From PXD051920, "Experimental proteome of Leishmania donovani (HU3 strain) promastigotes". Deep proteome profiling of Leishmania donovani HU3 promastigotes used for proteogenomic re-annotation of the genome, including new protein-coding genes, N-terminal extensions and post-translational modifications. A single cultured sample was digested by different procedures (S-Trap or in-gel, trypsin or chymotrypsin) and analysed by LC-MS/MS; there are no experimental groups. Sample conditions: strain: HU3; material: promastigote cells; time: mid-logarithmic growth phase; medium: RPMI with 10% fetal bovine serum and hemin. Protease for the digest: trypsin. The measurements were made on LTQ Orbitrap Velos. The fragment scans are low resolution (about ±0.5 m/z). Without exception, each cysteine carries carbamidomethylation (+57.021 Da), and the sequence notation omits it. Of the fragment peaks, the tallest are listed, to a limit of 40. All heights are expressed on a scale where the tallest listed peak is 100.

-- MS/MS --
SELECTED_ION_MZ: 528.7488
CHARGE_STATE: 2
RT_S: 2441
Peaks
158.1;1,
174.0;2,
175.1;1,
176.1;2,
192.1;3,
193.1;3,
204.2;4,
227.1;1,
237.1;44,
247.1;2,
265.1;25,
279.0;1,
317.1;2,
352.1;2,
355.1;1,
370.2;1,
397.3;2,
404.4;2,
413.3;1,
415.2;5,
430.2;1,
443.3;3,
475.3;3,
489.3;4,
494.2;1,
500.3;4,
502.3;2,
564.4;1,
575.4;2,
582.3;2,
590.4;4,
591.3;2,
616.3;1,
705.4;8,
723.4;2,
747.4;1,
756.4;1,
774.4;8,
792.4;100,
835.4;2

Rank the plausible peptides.
TYSDDASLGK [99%]

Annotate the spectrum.
y2: 204.2
y5: 475.3
y6: 590.4
y7: 705.4
y8: 792.4
b2: 265.1
y8-H2O: 774.4
a2: 237.1